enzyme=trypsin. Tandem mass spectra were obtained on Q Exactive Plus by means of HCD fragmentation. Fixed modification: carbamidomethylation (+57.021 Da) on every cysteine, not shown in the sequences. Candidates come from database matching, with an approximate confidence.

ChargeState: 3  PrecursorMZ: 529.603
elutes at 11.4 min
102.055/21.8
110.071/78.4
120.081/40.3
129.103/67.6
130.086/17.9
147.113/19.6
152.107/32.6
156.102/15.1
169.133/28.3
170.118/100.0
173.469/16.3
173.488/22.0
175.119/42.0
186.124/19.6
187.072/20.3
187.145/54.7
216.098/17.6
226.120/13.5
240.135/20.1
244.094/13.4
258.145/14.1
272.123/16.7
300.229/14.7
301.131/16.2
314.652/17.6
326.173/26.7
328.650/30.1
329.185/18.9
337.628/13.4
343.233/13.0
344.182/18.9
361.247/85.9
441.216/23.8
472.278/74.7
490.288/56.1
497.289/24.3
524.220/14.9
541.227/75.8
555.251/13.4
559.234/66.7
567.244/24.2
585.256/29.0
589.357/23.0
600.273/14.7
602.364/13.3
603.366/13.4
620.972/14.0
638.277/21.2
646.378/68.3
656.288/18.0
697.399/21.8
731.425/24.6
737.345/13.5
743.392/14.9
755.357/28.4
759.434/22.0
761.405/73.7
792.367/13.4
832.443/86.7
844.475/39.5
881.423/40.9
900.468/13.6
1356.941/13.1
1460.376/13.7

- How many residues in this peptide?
  The peptide has 14 residues.

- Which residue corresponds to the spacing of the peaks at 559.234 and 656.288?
  The gap equals 97.054 and corresponds to proline (P), which has a residue mass of 97.053.

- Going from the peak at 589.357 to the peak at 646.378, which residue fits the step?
  Between the peaks lies a gap of 57.021, matching glycine (G), for which the residue mass is 57.021.

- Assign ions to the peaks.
  y1 +K	147.113
y2 +K(+86.04)	361.247
y3 +E	490.288
y4 +V	589.357
y5 +G	646.378
y6 +D	761.405
y7 +A	832.443
b2 +EK	258.145
b5 +DDA	559.234
b6 +P	656.288
b6²⁺	328.650
b7 +V	755.357
y1-H2O	129.103
y1-NH3	130.086
y2-H2O	343.233
y3-H2O	472.278
y6-H2O	743.392
b2-H2O	240.135
b5-H2O	541.227
b6-H2O	638.277
b7-H2O	737.345
a1	102.055
DA internal	187.072
ADG internal	244.094
DGV internal	272.123
EK(+86.04)-H2O internal	326.173
EK(+86.04) internal	344.182

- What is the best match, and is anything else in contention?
  * EKDDAPVADGVEK(+86.04)K (prob. 0.90)

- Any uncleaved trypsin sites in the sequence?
  The missed-cleavage count is 1, with no cut after K2.

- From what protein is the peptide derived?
  Neuromodulin (Gap43, P06837), residues 68 to 81.